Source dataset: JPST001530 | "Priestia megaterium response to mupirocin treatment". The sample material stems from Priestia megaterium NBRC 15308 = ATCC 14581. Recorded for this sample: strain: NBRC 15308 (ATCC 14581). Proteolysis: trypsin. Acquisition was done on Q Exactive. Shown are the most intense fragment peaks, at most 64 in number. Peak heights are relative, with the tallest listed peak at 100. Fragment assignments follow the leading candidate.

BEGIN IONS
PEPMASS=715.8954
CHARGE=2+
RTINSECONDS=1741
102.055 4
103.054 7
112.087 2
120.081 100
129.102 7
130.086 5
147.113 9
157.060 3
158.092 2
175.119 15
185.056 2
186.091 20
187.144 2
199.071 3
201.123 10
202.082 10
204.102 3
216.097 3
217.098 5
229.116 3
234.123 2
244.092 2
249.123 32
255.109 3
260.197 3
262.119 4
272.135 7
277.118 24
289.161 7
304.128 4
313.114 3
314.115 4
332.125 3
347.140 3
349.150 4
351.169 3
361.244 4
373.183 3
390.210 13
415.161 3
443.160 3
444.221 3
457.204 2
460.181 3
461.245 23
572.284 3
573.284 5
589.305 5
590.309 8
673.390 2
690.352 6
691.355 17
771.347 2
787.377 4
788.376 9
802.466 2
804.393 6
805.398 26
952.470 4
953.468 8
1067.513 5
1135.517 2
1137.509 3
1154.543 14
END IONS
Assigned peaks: 147.113 (y1+), 260.197 (y2+), 361.244 (y3+), 802.466 (y7+), 229.116 (b2+), 129.102 (y1-H2O+), 130.086 (y1-NH3+), 201.123 (a2+), 102.055 (imm E)
Putative peptide: DLGTNKEQAITIK (prob. 0.90)
Modified residues: none
Formula: C61H107N17O22
Calculated mass: 1429.7777 Da
Backbone bonds with an ion: 5 of 12
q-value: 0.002
Neutral mass: 1429.776 Da